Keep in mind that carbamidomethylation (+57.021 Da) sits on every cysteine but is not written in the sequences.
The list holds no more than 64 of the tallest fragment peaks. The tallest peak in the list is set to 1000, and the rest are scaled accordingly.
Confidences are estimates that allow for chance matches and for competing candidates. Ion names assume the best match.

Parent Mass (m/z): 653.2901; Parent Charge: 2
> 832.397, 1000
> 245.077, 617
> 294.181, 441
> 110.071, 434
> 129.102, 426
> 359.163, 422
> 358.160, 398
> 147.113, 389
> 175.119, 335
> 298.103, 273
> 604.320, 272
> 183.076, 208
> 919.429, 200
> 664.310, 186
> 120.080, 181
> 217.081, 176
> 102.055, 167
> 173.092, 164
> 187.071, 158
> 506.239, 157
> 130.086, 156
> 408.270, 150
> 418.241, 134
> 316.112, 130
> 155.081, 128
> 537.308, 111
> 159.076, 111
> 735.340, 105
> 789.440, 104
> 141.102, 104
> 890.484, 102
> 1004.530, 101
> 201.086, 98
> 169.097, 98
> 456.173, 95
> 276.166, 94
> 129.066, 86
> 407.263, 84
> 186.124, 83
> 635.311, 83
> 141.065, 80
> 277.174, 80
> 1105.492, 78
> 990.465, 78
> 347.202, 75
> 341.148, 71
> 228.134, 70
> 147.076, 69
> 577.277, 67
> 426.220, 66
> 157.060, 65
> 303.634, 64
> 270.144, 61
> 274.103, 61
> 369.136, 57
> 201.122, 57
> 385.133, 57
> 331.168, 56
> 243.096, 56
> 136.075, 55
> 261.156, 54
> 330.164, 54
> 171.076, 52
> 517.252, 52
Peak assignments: none made
Peptide candidates: no peptide assigned
Neutral mass: 1304.566 Da

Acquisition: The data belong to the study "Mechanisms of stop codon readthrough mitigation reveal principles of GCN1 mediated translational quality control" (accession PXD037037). The study's record names Caenorhabditis elegans and Homo sapiens. The digest was prepared with trypsin. For these measurements the instrument was Q Exactive HF and fragmentation was done by HCD.